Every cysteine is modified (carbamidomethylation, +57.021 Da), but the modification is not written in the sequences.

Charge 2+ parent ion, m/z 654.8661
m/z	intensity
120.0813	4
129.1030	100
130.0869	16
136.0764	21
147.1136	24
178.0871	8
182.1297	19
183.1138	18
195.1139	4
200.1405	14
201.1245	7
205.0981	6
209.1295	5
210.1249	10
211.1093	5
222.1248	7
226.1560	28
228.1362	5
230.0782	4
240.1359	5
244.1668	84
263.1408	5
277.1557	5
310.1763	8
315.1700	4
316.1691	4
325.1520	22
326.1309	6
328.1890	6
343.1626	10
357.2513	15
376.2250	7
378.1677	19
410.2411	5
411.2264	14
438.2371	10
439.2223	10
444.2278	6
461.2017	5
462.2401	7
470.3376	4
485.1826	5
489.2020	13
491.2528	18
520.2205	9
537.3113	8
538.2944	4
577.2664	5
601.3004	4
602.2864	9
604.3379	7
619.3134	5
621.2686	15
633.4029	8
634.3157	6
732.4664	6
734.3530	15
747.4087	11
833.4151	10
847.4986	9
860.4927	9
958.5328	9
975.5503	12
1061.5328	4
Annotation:
147.1136	y1
244.1668	y2
357.2513	y3
470.3376	y4
633.4029	y5
732.4664	y6
847.4986	y7
975.5503	y8
462.2401	b3
577.2664	b4
129.1030	y1-H2O
130.0869	y1-NH3
226.1560	y2-H2O
958.5328	y8-NH3
316.1691	b2-H2O
444.2278	b3-H2O
178.0871	a1
343.1626	internal-QDV
376.2250	internal-VYL
378.1677	internal-DVY
491.2528	internal-DVYL
136.0764	immonium Y
Possible identities:
1. [Acetyl]-YKQDVYLLPK [firm, 99%]
PTMs: acetylation on the N-terminus
Elemental formula: C63H97N13O17
Calculated monoisotopic mass: 1307.7125 Da
Precursor mass error: +3.9 ppm
Matched intensity: 55%
Precursor neutral mass: 1307.718 Da
Residues the ladder does not order: Y1-K2

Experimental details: In terms of species, the sample is from Homo sapiens. The digesting enzyme was trypsin. Fragmentation was done with HCD.